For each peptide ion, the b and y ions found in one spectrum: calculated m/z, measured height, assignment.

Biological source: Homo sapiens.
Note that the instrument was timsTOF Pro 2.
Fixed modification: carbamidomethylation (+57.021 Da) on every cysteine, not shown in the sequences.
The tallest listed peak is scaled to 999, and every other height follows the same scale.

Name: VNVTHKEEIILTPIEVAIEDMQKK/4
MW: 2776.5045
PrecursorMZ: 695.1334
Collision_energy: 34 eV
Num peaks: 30
214.119 735 b2
313.187 405 b3
340.198 570 b6^2
403.266 388 y3
446.234 801 y7^2
469.241 677 b8^2
525.783 726 b9^2
531.287 520 y9^2
551.294 487 b5
638.867 619 b11^2
649.334 198 y5
679.389 223 b6
689.390 173 b12^2
700.876 991 y12^2
751.400 809 y13^2
778.376 223 y6
794.459 999 b14^2
807.942 570 y14^2
808.431 256 b7
858.980 479 b15^2
864.484 561 y15^2
891.460 834 y7
937.474 561 b8
962.498 256 y8
1050.558 322 b9
1061.566 74 y9
1163.642 363 b10
1190.609 396 y10
1303.693 487 y11
1377.774 322 b12

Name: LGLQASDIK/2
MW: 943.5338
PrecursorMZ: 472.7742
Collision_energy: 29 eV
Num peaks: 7
375.224 532 y3
483.293 140 b5
533.293 999 y5
661.352 467 y6
685.352 504 b7
774.436 514 y7
831.457 887 y8

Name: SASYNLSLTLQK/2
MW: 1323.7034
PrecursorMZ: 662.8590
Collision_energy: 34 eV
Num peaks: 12
388.255 407 y3
489.303 478 y4
523.215 178 b5
602.387 992 y5
636.299 371 b6
689.419 999 y6
723.331 778 b7
802.503 920 y7
916.546 835 y8
937.463 328 b9
1079.609 264 y9
1166.642 278 y10

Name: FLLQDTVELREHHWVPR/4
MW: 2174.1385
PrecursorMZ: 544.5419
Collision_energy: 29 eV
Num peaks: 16
261.160 462 b2
272.172 243 y2
371.240 604 y3
557.319 336 y4
558.794 672 y8^2
615.336 999 y9^2
679.857 907 y10^2
694.378 294 y5
729.392 84 y11^2
779.916 932 y12^2
831.437 462 y6
837.429 613 y13^2
901.458 890 y14^2
902.960 420 b14^2
952.494 630 b15^2
960.480 445 y7

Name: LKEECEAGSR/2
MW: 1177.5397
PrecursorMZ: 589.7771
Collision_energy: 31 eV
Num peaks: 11
242.186 54 b2
319.172 178 y3
371.229 118 b3
390.210 272 y4
500.271 210 b4
519.252 92 y5
679.283 242 y6
789.345 132 b6
808.325 180 y7
937.368 999 y8
1065.463 215 y9

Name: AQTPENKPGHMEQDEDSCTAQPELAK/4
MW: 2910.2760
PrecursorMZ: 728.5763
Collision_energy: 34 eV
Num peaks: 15
301.151 540 b3
429.240 712 y8^2
460.277 639 y4
557.329 999 y5
685.388 778 y6
756.425 868 y7
782.346 369 b14^2
846.868 459 b15^2
857.473 786 y8
904.381 819 b16^2
947.897 655 b17^2
1017.503 401 y9
1027.913 369 b18^2
1060.517 475 b10
1177.984 475 b21^2

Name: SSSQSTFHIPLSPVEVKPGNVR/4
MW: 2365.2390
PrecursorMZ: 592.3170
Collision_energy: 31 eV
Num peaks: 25
274.187 184 y2
385.238 431 y7^2
431.688 368 b8^2
445.252 333 y4
488.230 392 b9^2
499.293 313 y9^2
542.305 462 y5
547.819 827 y10^2
591.336 999 y11^2
593.299 223 b11^2
647.878 149 y12^2
670.399 540 y6
696.404 384 y13^2
752.946 408 y14^2
769.468 184 y7
821.475 313 y15^2
862.369 223 b8
898.510 607 y8
975.453 290 b9
997.579 137 y9
1094.632 172 y10
1181.664 86 y11
1185.590 219 b11
1294.748 161 y12
1391.801 200 y13

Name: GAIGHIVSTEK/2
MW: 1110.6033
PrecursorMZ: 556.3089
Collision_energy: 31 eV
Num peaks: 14
276.155 239 y2
377.203 205 y3
436.230 989 b5
464.235 258 y4
549.314 999 b6
563.304 799 y5
648.383 385 b7
676.388 331 y6
735.415 453 b8
813.446 380 y7
836.462 214 b9
870.468 478 y8
965.505 273 b10
983.552 380 y9

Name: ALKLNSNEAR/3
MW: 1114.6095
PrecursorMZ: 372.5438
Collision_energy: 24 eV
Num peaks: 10
246.156 856 y2
375.199 431 y3
466.251 724 y8^2
489.242 362 y4
540.350 56 b5
576.274 481 y5
627.382 481 b6
690.317 637 y6
803.401 999 y7
941.505 375 b9

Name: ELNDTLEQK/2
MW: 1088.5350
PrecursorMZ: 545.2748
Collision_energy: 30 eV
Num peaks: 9
275.171 999 y2
404.214 733 y3
517.298 373 y4
573.251 333 b5
618.346 380 y5
733.373 466 y6
815.378 679 b7
847.416 559 y7
960.500 333 y8

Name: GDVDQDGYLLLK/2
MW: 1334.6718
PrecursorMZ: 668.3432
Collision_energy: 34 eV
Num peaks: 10
260.197 559 y2
373.281 456 y3
387.151 999 b4
515.210 623 b5
630.237 456 b6
706.450 551 y6
821.477 384 y7
949.535 496 y8
1064.562 264 y9
1163.631 496 y10

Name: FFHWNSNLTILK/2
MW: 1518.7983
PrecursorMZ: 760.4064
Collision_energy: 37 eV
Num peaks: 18
260.197 698 y2
295.144 278 b2
373.281 563 y3
432.203 999 b3
474.329 571 y4
587.413 516 y5
618.282 706 b4
732.325 444 b5
788.488 404 y7
819.357 674 b6
902.531 626 y8
933.400 246 b7
1046.484 333 b8
1088.610 943 y9
1147.532 333 b9
1225.669 484 y10
1260.616 214 b10
1373.700 365 b11

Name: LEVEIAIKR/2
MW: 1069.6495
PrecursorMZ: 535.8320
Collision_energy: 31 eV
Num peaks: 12
243.134 269 b2
303.214 120 y2
342.202 277 b3
416.298 180 y3
471.245 131 b4
487.335 639 y4
584.329 44 b5
600.419 708 y5
655.366 31 b6
729.462 999 y6
828.530 725 y7
957.573 340 y8